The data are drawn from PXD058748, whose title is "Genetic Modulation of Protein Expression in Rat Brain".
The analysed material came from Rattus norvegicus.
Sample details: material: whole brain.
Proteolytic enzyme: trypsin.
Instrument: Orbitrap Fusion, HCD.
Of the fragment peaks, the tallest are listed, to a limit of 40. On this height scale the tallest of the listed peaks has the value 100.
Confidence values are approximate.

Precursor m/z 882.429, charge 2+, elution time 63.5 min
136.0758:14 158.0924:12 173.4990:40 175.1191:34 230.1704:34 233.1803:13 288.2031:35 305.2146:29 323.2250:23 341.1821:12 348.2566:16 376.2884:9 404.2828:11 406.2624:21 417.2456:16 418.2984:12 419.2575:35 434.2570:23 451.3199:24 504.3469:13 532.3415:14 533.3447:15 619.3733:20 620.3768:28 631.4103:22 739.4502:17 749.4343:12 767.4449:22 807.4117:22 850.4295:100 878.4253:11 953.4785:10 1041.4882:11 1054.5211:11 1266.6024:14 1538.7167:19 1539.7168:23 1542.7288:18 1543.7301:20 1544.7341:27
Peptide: [TMTpro]-EM[Oxidation]ETMYIEELR
Confidence in the match: 0.99
Formula: C69[13C]7H123N15[15N]2O26S2; Intensity explained: 40%; Bond coverage: 6 of 10; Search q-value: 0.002; Observed mass: 1762.843 Da
Marked peaks:
175.1191 → y1 +R
288.2031 → y2 +L
417.2456 → y3 +E
953.4785 → y7
1054.5211 → y8 +T
434.2570 → b1 +[TMTpro]-E
158.0924 → y1-NH3
1266.6024 → y10-CH4SO
878.4253 → b5-CH4SO
1041.4882 → b6-CH4SO
406.2624 → a1
850.4295 → precursor-CH4SO++
136.0758 → imm(Y)
305.2146 → intact tag